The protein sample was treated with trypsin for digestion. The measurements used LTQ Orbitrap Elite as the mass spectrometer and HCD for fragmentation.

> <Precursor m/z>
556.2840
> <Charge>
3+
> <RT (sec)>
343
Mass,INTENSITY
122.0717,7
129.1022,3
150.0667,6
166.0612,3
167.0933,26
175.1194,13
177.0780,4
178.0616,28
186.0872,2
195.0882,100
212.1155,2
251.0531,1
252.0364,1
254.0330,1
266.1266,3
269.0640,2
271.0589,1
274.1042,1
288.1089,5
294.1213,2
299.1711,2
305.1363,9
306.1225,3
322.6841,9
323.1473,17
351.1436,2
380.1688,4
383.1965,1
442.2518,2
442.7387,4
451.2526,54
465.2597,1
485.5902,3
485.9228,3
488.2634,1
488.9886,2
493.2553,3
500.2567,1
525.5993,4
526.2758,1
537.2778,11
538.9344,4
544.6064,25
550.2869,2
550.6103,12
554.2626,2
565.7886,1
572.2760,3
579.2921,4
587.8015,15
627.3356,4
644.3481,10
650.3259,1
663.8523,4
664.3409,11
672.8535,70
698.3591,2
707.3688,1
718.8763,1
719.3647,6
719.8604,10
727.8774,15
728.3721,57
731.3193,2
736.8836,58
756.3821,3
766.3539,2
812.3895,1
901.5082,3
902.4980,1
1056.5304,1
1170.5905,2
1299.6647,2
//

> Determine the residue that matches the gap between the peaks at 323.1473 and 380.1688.
A difference of 57.0215 is observed; it matches glycine (G), residue mass 57.0215.

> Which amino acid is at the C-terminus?
Arginine, written R.

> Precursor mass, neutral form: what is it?
1665.830 Da, found by subtracting 1.00728 from the m/z and multiplying the difference by 3.

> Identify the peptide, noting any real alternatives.
GHQGITGDKEGQQRR
Assignment confidence: confident, 99%
Alternatives: none found

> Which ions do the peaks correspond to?
* 175.1194 = y1
* 322.6841 = y5++
* 451.2526 = y7++
* 537.2778 = y9++
* 587.8015 = y10++
* 672.8535 = y12++
* 736.8836 = y13++
* 195.0882 = b2
* 323.1473 = b3
* 380.1688 = b4
* 493.2553 = b5
* 766.3539 = b8
* 442.2518 = y3-NH3
* 627.3356 = y5-NH3
* 756.3821 = y6-NH3
* 442.7387 = y7-NH3++
* 500.2567 = y8-NH3++
* 1056.5304 = y9-NH3
* 579.2921 = y10-NH3++
* 663.8523 = y12-H2O++
* 664.3409 = y12-NH3++
* 727.8774 = y13-H2O++
* 728.3721 = y13-NH3++
* 177.0780 = b2-H2O
* 305.1363 = b3-H2O
* 306.1225 = b3-NH3
* 167.0933 = a2
* 465.2597 = a5
* 550.2869 = parent-H2O+++
* 550.6103 = parent-NH3+++
* 186.0872 = QG internal
* 266.1266 = HQ internal
* 274.1042 = TGD internal
* 299.1711 = QGI internal

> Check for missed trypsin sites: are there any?
missed=2; after K9 and R14.

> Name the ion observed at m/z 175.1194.
The ion observed at m/z 175.1194 is y1. It represents the last residue (R), charge 1+.

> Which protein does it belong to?
Nonsense-mediated mRNA decay factor SMG7 (Smg7, Q5RJH6), residues 438 to 452.

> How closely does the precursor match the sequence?
Expected m/z 556.2838; deviation +0.4 ppm.